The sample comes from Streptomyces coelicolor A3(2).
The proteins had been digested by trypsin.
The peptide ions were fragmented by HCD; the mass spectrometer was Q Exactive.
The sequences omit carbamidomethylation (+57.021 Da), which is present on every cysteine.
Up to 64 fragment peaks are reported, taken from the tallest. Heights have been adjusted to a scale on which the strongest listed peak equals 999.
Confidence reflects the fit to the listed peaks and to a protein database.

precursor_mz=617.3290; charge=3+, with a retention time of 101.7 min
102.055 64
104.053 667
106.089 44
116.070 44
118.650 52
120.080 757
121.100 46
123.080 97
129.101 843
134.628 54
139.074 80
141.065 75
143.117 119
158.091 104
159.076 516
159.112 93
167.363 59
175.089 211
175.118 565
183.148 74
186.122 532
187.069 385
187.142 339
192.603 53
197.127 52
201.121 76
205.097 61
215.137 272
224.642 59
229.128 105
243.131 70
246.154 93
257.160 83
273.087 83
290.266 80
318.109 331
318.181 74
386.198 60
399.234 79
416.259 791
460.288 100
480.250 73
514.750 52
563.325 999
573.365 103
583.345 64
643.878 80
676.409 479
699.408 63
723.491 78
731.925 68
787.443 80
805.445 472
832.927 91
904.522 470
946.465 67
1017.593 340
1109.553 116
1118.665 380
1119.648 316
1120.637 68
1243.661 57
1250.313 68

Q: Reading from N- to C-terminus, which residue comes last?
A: Arginine (R)

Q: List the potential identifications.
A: DAMASAGKTLVELFGLAR
Confidence in the match: 99%

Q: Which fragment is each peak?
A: 175.118 [y1 +R], 246.154 [y2 +A], 416.259 [y4 +GL], 563.325 [y5 +F], 676.409 [y6 +L], 805.445 [y7 +E], 904.522 [y8 +V], 1017.593 [y9 +L], 1118.665 [y10 +T], 187.069 [b2 +DA], 318.109 [b3 +M], 946.465 [b10], 158.091 [y1-NH3], 229.128 [y2-NH3], 399.234 [y4-NH3], 787.443 [y7-H2O], 643.878 [y12-NH3++], 514.750 [b11-NH3++], 159.076 [a2], 186.122 [internal GK], 187.142 [internal TL-CO], 197.127 [internal TL-H2O], 205.097 [internal FG], 215.137 [internal TL], 243.131 [internal EL], 257.160 [internal AGK], 318.181 [internal LFG], 102.055 [imm(E)], 104.053 [imm(M)], 120.080 [imm(F)]